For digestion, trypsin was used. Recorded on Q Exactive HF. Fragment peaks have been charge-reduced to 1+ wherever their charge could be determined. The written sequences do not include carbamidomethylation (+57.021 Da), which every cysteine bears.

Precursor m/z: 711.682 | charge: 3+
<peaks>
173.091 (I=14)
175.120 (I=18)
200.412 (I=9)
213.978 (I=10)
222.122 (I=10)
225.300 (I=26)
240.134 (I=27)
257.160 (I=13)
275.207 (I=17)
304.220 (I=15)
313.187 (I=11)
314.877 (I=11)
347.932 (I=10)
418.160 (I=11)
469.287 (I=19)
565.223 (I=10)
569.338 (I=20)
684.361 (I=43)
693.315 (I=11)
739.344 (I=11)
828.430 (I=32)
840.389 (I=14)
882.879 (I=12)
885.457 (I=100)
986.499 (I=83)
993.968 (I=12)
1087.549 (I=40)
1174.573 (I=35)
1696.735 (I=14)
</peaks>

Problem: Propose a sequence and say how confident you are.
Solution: KQLAQDQM(+15.99)STTGSNSAGHKK - 99%

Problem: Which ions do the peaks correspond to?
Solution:
275.207 y(2)
469.287 y(4)
828.430 y(8)
885.457 y(9)
986.499 y(10)
1087.549 y(11)
1174.573 y(12)
257.160 b(2)
569.338 b(5)
684.361 b(6)
993.968 b(19) 2+
240.134 b(2)-NH3
313.187 internal-QLA

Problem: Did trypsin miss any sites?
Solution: 2 left uncut: after K1 and K19.